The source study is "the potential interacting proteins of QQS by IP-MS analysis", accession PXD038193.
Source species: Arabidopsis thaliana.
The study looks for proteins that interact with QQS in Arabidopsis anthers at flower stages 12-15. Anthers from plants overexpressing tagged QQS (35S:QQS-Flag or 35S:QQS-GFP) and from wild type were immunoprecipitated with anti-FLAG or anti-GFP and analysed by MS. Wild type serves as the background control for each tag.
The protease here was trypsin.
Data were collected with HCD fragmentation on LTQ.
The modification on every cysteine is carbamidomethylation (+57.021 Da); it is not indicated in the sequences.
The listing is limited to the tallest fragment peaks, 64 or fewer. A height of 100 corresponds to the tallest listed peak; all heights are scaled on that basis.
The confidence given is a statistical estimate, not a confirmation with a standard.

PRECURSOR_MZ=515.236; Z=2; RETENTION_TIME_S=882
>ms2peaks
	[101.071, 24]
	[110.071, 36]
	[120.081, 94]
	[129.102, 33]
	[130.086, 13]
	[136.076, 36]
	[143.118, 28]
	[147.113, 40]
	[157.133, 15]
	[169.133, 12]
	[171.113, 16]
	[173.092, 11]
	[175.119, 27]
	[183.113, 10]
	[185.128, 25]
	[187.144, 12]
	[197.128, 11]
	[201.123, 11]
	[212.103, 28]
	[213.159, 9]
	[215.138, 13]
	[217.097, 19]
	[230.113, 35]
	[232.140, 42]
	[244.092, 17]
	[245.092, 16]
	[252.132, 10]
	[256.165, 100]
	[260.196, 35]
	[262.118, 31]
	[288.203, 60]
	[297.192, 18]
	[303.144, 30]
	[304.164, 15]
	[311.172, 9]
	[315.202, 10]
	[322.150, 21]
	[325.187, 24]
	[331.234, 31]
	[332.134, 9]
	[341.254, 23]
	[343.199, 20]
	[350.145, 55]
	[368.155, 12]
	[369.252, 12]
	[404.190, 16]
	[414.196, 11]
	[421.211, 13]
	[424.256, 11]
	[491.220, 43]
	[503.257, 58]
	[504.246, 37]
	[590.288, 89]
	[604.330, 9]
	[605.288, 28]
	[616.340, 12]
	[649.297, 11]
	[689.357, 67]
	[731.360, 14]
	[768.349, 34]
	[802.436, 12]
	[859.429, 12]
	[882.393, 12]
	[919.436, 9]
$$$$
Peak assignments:
- 175.119: y1 +R
- 304.164: y2 +E
- 504.246: y4 +AE
- 605.288: y5 +T
- 303.144: y5^2
- 768.349: y6 +Y
- 882.393: y7 +N
- 262.118: b2 +FN
- 245.092: b2-NH3
- 120.081: imm F
- 136.076: imm Y
Best match: FNYTAEER (99%)
Mods: none
Formula: C45H64N12O16
Backbone bonds with an ion: 6 of 7
Neutral mass: 1028.457 Da
Order taken from the database: A5-E6